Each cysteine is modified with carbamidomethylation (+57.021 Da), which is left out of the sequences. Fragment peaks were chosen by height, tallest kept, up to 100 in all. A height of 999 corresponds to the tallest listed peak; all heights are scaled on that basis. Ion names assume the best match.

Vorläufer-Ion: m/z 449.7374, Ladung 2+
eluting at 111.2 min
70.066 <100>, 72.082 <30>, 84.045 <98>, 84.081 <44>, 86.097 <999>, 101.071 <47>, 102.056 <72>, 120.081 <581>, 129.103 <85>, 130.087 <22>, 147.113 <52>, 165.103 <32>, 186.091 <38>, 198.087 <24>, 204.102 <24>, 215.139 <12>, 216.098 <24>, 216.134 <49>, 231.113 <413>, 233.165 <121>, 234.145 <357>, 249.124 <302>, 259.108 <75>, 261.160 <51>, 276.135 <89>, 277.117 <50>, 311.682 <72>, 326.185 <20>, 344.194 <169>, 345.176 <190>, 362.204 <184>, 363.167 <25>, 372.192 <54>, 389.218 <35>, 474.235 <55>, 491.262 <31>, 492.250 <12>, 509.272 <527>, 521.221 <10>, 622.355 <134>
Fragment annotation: y1 +K at 147.113, y2 +S at 234.145, y3 +Q at 362.204, y4 +F at 509.272, y5 +L at 622.355, y5²⁺ at 311.682, b2 +EF at 277.117, y1-H2O at 129.103, y1-NH3 at 130.087, y2-H2O at 216.134, y3-H2O at 344.194, y3-NH3 at 345.176, y4-H2O at 491.262, y4-NH3 at 492.250, b2-H2O at 259.108, b3-H2O at 372.192, a1 at 102.056, a2 at 249.124, QS-H2O internal at 198.087, QS internal at 216.098, FL-CO internal at 233.165, FL internal at 261.160, FQ internal at 276.135, FQS internal at 363.167, LFQ internal at 389.218, Imm-E-H2O at 84.045, Imm-K-NH3 at 84.081, Imm-L/I at 86.097, Imm-Q at 101.071, Imm-F at 120.081
Best match: EFLFQSK [confident]
Explained intensity: 86% | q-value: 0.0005 | Neutral mass: 897.460 Da

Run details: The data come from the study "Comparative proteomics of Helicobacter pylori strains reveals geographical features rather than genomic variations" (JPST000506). Proteins were digested with trypsin.